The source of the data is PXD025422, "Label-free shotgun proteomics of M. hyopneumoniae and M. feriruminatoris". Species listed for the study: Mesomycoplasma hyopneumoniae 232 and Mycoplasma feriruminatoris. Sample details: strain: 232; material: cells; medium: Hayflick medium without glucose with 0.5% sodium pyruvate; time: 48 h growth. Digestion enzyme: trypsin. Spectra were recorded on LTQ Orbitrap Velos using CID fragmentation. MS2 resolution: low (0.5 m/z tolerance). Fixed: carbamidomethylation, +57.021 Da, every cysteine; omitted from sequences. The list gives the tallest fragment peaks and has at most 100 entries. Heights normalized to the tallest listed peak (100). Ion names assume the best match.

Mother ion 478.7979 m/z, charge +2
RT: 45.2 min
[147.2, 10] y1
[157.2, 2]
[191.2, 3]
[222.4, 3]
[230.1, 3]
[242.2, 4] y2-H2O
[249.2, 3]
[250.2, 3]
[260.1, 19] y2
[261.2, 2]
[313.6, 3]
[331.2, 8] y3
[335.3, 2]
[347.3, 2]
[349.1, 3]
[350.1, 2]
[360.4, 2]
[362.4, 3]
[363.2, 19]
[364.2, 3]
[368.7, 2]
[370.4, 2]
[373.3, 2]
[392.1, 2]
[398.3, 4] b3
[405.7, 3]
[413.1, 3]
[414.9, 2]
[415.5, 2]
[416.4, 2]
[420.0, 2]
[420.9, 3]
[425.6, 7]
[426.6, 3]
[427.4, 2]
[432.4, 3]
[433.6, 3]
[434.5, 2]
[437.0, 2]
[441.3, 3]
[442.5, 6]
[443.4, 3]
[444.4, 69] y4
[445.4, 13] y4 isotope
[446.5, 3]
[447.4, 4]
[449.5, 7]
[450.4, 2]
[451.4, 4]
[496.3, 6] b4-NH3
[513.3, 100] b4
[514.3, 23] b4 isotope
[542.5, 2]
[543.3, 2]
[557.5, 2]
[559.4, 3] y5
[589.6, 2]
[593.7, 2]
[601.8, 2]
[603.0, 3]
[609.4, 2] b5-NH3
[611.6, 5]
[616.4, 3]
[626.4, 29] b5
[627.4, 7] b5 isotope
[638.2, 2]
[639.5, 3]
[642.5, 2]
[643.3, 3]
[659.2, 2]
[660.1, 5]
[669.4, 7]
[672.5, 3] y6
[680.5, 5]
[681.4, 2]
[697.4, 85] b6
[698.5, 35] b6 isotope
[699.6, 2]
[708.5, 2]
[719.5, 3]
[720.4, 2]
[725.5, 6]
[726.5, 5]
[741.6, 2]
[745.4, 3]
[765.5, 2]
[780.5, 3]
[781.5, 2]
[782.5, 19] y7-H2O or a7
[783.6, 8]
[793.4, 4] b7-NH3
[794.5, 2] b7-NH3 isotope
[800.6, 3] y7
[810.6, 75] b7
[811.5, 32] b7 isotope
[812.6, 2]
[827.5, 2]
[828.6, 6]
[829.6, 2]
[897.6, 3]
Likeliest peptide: RQLDLALK
Confidence: 0.99
Modifications: none
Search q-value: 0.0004
Protein: tRNA N6-adenosine threonylcarbamoyltransferase (tsaD, Q5ZZQ1)
Protein's organism: Mesomycoplasma hyopneumoniae
Precursor neutral mass: 955.581 Da
Order not fixed by the main ion series: none